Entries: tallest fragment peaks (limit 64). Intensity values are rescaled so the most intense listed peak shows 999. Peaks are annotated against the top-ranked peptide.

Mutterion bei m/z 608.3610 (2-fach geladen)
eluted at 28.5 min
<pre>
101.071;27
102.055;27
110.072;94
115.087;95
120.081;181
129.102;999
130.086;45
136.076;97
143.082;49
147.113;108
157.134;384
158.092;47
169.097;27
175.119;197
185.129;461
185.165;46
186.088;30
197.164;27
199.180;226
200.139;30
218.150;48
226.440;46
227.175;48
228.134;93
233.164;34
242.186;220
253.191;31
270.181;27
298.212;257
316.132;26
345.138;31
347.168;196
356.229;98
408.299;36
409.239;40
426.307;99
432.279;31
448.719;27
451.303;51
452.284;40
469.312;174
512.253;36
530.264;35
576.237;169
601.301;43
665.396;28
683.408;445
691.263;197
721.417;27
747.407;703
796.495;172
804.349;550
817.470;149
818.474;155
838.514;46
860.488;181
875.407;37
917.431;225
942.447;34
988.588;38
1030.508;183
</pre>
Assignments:
- y1, 147.113
- y2, 218.150
- y4, 432.279
- y7, 747.407
- y8, 860.488
- y9, 988.588
- b2, 228.134
- b3, 356.229
- b4, 469.312
- y1-H2O, 129.102
- y1-NH3, 130.086
- y7-CH4SO, 683.408
- y8-CH4SO, 796.495
- b4-H2O, 451.303
- b4-NH3, 452.284
- a2, 200.139
Proposed sequence: [Carbamyl]-ALKIPAM[Oxidation]TIAK
Match confidence: good
Modifications: carbamylation on the N-terminus and oxidation on M7 | Molecular formula: C54H98N14O15S | Error: +1.5 ppm | Bonds covered: 6 of 10 | Observed mass: 1214.707 Da | Residues whose order the peaks leave open: A1-L2, P5-M7, T8-I9

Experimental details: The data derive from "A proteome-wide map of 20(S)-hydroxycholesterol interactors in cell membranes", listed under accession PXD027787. This sample is of Mus musculus origin. Conditions of this sample: strain: NIH3T3; material: cell lysate; extract: biotinylated 20(S)-hydroxycholesterol probe pulldown. Enzymatic digestion was performed using trypsin. Fragmented using HCD.